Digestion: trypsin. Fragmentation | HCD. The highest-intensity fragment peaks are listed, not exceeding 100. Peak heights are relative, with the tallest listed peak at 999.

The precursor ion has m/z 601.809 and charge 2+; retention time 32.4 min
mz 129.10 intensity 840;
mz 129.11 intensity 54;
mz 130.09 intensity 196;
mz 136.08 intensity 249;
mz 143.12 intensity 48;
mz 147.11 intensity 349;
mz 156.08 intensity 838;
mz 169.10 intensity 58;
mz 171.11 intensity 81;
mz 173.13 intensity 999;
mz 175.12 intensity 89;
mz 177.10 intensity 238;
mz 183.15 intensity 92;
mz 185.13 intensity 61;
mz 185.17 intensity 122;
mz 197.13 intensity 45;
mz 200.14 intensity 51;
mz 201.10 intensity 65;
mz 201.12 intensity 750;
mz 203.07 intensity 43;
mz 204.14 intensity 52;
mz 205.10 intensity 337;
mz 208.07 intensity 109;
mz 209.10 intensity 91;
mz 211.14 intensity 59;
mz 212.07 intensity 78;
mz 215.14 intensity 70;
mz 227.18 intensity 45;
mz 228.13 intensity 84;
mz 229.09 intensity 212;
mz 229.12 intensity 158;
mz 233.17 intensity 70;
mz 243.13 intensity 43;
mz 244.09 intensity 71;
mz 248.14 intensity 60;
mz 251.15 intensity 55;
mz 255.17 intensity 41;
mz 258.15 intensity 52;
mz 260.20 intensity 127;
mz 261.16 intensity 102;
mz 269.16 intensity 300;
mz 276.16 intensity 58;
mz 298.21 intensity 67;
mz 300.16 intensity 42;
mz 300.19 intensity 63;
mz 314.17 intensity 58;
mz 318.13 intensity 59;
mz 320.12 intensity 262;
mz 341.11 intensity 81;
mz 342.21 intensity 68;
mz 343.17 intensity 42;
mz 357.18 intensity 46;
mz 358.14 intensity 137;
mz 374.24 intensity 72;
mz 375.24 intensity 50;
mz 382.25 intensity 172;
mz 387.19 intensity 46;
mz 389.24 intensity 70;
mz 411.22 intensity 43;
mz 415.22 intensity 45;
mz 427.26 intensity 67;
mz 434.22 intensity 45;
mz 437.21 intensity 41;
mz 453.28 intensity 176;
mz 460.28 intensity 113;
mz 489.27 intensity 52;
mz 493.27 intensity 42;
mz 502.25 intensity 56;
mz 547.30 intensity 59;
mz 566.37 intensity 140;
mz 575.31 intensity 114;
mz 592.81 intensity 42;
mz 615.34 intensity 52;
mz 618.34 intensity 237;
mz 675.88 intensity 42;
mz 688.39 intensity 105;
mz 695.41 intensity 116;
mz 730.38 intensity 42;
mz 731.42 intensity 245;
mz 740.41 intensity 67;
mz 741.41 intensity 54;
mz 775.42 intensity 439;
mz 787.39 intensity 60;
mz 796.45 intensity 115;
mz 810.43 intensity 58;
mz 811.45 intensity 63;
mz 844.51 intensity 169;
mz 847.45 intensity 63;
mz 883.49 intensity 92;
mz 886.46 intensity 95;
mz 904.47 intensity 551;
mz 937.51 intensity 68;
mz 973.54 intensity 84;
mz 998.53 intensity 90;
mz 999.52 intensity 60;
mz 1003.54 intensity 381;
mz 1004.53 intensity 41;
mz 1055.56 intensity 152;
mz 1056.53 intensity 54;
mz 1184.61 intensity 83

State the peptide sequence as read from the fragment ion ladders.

The neutral mass of the precursor (m/z 601.809, 2+) is 1201.603 Da.

Take water plus a proton (19.018) as the start and read the y series from the C-terminus:
y1 156.08: +137.06 = H
y2 269.16: +113.08 = L/I
y3 382.25: +113.09 = L/I
y4 453.28: +71.03 = A
y5 566.37: +113.09 = L/I
y6 695.41: +129.04 = E
y7 796.45: +101.04 = T
y8 883.49: +87.04 = S
y9 998.53: +115.04 = D
Subtracting the last y ion from MH+: 204.08 = a gap that could be F + G

In the b series, reading runs from the N-terminus and begins at a proton (1.007):
b2 205.10: +204.09 = a gap that could be F + G
b3 320.12: +115.02 = D

These steps get as far as [204.09]DSTELALLH, leaving the gaps open. Any L could be I.

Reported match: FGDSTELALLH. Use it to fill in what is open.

FG weighs 204.090, for the gap of 204.09.
Calculated mass 1201.598 Da; observed 1201.603 Da.

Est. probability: 0.99
Fragment assignments: 156.08 [y1+], 205.10 [b2+], 269.16 [y2+], 320.12 [b3+], 177.10 [a2+], 453.28 [y4+], 382.25 [y3+], 566.37 [y5+], 695.41 [y6+], 796.45 [y7+], 883.49 [y8+], 998.53 [y9+], 427.26 [internal ELAL], 298.21 [internal LAL], 314.17 [internal ELA], 251.15 [y2-H2O+], 415.22 [internal TELA], 592.81 [p-H2O++]